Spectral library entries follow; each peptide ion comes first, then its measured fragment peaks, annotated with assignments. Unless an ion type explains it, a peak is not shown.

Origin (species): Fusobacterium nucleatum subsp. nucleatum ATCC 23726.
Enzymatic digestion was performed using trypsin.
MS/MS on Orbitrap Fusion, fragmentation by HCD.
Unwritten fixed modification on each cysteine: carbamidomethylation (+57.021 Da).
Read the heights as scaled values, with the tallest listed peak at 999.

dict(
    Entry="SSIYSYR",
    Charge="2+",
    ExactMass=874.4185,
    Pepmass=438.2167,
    MZ=np.array([112.087,136.076,147.077,157.061,158.093,173.129,175.072,175.119,183.113,201.124,223.108,233.093,249.160,251.103,270.146,277.155,321.157,338.183,364.188,408.189,425.215,570.269,571.253,588.279,701.363,788.396]),
    intensity=np.array([26,378,234,50,107,203,144,321,23,29,185,22,88,132,77,33,206,82,21,110,393,75,86,999,256,45]),
    ion=["immonium R-NH3","immonium Y","a2+","b2-H2O+","y1-NH3+","int. SI-CO","b2+","y1+","int. SI-H2O","int. SI","int. YS-CO","int. YS-H2O","int. IY-CO","int. YS","b3-H2O+","int. IY","y2-NH3+","y2+","int. SIY","y3-NH3+","y3+","y4-H2O+","y4-NH3+","y4+","y5+","y6+"]
)
Conf.: 99%

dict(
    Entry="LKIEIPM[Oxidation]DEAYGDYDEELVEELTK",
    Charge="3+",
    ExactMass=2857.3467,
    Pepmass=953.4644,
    MZ=np.array([242.187,248.161,336.120,343.235,356.219,360.123,361.246,372.177,484.315,489.166,490.289,560.203,569.404,597.399,619.331,718.400,831.486,960.527,1089.567,1156.593,1204.596,1482.688,1539.707]),
    intensity=np.array([354,544,325,228,263,544,373,308,630,553,567,411,240,653,866,999,551,507,449,335,579,229,379]),
    ion=["b2+","y2+","int. YGD","y3-H2O+","int. IEI","int. PM[Oxidation]D","y3+","int. EEL","b4+","int. PM[Oxidation]DE","y4+","int. PM[Oxidation]DEA","a5+","b5+","y5+","y6+","y7+","y8+","y9+","b10+","y10+","y12+","y13+"]
)
Conf.: 90%

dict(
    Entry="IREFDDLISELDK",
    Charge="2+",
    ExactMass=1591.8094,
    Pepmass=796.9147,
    MZ=np.array([147.113,244.129,253.166,262.140,358.162,375.225,504.268,591.300,661.331,776.359,889.443,974.533,1002.529,1071.546,1089.561,1190.607,1218.603,1446.712]),
    intensity=np.array([681,149,162,695,168,314,123,334,337,999,788,287,318,211,134,304,665,309]),
    ion=["y1+","y2-H2O+","b2-NH3+","y2+","int. ELD","y3+","y4+","y5+","b5+","b6+","b7+","a8+","b8+","b9-H2O+","b9+","a10+","b10+","b12+"]
)
Conf.: 99%